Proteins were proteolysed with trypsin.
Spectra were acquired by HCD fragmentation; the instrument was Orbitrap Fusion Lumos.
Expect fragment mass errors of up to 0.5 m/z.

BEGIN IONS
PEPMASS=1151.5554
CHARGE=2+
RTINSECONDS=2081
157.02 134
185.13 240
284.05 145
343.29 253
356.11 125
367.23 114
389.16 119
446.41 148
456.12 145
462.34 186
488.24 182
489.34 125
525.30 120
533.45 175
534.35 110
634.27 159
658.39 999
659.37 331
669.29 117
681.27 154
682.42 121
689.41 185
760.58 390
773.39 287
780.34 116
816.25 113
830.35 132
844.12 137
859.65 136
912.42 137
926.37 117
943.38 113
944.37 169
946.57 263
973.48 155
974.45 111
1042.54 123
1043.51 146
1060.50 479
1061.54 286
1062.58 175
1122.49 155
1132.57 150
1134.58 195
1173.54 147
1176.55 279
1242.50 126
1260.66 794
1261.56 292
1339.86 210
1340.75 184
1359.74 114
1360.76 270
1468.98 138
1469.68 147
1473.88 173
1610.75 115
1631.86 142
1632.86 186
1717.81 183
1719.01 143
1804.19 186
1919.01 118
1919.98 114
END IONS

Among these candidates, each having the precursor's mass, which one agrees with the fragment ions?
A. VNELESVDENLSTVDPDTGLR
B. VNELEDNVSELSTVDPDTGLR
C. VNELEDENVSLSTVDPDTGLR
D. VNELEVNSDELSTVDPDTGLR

C, i.e. VNELEDENVSLSTVDPDTGLR. b and y ions that find a matching peak: 12 for A, 11 for B, 16 for C and 11 for D.

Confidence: 0.99
Peak labels: 343.29: b3 | 446.41: y4 | 456.12: b4 | 658.39: y6 | 659.37: y6 isotope | 773.39: y7 | 859.65: y16++ | 926.37: b8-NH3 | 943.38: b8 | 973.48: y9 | 974.45: y9 isotope | 1042.54: b9 or y10-H2O | 1043.51: y10-NH3 | 1060.50: y10 | 1061.54: y10 isotope | 1173.54: y11 | 1242.50: b11 | 1260.66: y12 | 1261.56: y12 isotope | 1359.74: y13 | 1473.88: y14 | 1717.81: y16